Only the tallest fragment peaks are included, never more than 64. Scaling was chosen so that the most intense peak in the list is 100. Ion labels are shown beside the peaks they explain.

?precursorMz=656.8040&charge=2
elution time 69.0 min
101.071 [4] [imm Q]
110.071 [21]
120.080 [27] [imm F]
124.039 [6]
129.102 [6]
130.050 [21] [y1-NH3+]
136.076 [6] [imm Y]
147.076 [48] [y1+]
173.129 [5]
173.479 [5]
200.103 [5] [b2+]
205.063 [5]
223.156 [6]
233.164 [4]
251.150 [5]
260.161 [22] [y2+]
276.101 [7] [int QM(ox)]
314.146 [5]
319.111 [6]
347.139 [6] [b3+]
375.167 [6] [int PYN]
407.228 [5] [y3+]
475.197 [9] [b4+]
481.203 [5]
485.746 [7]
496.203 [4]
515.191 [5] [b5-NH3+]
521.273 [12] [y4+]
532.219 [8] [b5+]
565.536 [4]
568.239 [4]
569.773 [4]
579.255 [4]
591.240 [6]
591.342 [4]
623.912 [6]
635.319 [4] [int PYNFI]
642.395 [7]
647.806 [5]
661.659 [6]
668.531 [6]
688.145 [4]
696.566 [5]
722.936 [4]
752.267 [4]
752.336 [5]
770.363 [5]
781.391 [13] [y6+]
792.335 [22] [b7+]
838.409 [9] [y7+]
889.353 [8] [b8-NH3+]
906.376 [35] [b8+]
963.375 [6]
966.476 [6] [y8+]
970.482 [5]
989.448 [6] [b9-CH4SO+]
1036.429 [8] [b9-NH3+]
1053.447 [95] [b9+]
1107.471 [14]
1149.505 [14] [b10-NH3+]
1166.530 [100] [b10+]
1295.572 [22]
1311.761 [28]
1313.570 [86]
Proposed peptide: AQM(ox)QGPYNFIQ, confident
Chemical formula: C58H85N15O18S | Calculated mass: 1311.5918 Da | Error: +1.3 ppm | Share of listed intensity explained: 60% | Bond coverage: 8 of 10 | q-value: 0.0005 | Protein match: Caprin-1 (CAPRIN1, Q14444) | Species: Homo sapiens

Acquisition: Organism(s): Homo sapiens. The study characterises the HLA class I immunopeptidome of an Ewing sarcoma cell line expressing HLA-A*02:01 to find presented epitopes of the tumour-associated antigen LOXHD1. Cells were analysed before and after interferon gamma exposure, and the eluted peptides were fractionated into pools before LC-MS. Recorded for this sample: run type: fraction series; strain: SK-N-MC expressing HLA-A*02:01; material: cells; health: Ewing sarcoma; treatment: untreated; extract: HLA class I peptides (bb7.2 immunoprecipitation); fraction: 2. Enzyme: none (no digestion step). Acquisition instrument: Orbitrap Fusion.